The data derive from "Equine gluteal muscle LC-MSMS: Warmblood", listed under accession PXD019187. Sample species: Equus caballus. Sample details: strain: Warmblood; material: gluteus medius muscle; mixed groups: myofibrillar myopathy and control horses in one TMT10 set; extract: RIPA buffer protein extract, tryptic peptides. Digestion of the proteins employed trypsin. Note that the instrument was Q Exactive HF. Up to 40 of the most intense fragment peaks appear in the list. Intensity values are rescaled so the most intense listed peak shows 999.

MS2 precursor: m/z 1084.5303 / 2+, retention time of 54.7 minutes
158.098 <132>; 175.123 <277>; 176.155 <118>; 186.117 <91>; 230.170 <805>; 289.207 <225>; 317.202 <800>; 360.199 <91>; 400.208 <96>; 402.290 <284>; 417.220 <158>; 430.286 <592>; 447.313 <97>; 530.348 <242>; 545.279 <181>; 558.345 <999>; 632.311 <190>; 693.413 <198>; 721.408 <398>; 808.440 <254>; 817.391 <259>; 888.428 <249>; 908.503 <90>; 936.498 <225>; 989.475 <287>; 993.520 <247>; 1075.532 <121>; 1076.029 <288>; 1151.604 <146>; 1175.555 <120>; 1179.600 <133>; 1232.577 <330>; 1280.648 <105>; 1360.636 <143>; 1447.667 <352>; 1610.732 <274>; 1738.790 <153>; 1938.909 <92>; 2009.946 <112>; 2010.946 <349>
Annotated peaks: y4 = 360.199; y5 = 417.220; y7 = 545.279; y8 = 632.311; y10 = 817.391; y11 = 888.428; y12 = 989.475; y13 = 1175.555; y14 = 1232.577; y15 = 1360.636; y16 = 1447.667; y17 = 1610.732; y18 = 1738.790; b1 = 317.202; b2 = 430.286; b3 = 558.345; b4 = 721.408; b5 = 808.440; b6 = 936.498; b7 = 993.520; b8 = 1179.600; b9 = 1280.648; a1 = 289.207; a2 = 402.290; a3 = 530.348; a4 = 693.413; a6 = 908.503; a8 = 1151.604; parent-H2O++ = 1075.532; parent-NH3++ = 1076.029; intact tag = 230.170
Likeliest peptide: [+229.1629]-SLQYSQGWTAGQSGAGGAGR (0.99)
Formula: C89[13C]4H143N28[15N]O31; Calculated monoisotopic mass: 2167.0609 Da; Matched intensity: 87%; Bond coverage: 14 of 19; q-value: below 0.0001